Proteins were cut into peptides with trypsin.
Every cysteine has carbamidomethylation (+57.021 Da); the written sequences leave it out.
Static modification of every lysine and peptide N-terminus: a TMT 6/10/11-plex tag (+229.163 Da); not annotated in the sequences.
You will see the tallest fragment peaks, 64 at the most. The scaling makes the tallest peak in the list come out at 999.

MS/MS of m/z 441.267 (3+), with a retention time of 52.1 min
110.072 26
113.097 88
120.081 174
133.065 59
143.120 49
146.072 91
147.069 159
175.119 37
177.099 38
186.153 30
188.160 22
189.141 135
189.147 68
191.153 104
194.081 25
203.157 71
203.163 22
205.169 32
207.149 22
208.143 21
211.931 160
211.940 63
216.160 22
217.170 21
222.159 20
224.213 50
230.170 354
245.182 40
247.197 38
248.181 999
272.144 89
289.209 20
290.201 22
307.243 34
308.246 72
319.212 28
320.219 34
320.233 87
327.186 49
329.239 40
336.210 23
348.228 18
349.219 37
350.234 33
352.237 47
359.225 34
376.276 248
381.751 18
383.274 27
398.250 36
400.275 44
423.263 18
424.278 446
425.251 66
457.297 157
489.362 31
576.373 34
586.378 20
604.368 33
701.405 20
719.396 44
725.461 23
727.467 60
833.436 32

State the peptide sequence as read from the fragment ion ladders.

For precursor m/z 441.267 and charge 3+: neutral mass 1320.779 Da.

b series (read from the N-terminus; start 1.007, a proton):
b1 329.239: +328.232 = V with the terminal +229.16
b2 400.275: +71.036 = A
b3 457.297: +57.022 = G
b4 604.368: +147.071 = F
b5 719.396: +115.028 = D
b6 833.436: +114.040 = N
Last b -> MH+ - H2O (whole peptide): 470.34 = tentatively K(+229.16) + L/I, order unknown

Partial sequence: VAGFDN<470.34>.

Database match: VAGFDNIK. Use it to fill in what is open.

- IK[TMT6plex]: calculated 470.342, observed 470.34
The whole peptide comes to 1320.781 Da, against 1320.779 measured.

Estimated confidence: high, 99%
Assignments: 120.081: imm F, 230.170: tag ion, 245.182: y2^2, 329.239: b1, 376.276: y1, 400.275: b2, 457.297: b3, 489.362: y2, 576.373: a4, 586.378: y3-17, 604.368: b4, 701.405: y4-17, 719.396: b5, 833.436: b6